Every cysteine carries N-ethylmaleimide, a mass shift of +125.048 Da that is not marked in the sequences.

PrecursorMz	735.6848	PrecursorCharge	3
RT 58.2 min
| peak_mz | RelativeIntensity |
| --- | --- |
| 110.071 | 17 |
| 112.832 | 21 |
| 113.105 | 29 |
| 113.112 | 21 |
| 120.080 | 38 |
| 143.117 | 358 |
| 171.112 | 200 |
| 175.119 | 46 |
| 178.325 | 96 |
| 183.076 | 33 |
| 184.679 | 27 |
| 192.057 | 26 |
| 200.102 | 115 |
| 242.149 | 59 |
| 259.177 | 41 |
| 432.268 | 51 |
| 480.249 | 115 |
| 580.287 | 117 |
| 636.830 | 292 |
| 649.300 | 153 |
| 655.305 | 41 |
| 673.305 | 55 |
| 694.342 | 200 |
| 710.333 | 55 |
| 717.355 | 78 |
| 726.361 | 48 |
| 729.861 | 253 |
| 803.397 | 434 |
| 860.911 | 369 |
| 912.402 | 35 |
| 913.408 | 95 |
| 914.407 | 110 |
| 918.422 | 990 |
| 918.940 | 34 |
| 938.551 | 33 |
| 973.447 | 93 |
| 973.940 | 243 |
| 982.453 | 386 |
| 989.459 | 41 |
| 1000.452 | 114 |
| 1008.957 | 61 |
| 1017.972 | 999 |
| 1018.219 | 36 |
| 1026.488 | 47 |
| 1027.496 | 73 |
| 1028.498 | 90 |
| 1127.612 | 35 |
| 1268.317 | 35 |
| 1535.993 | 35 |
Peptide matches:
* AVAQDDFADLAEPVSEDTRR, probability 99%
Mods: none; Calculated monoisotopic mass: 2204.0346 Da; Error: -0.9 ppm; Explained intensity: 78%; Bond coverage: 12 of 19; Order not shown by the fragments: A1-V2, A11-E12, P13-D17, T18-R19
Marked peaks:
- 120.080: imm(F)
- 143.117: a2
- 171.112: b2
- 175.119: y1
- 200.102: int(AQ)
- 242.149: b3
- 432.268: y3
- 480.249: y8^2
- 580.287: y10^2
- 636.830: y11^2
- 655.305: y17^3
- 694.342: y12^2
- 729.861: y13^2
- 803.397: y14^2
- 860.911: y15^2
- 918.422: y16^2
- 973.447: y17-H2O^2
- 973.940: y17-NH3^2
- 982.453: y17^2
- 1008.957: y18-H2O^2
- 1017.972: y18^2

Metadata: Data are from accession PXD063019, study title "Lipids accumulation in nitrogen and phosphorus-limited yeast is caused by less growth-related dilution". Species in the dataset: Yarrowia lipolytica and Rhodotorula toruloides. Recorded for this sample: strain: IFO0880; material: cells; method: label-free data-dependent acquisition, Orbitrap Fusion Lumos. Protease used: trypsin. Fragmentation: HCD.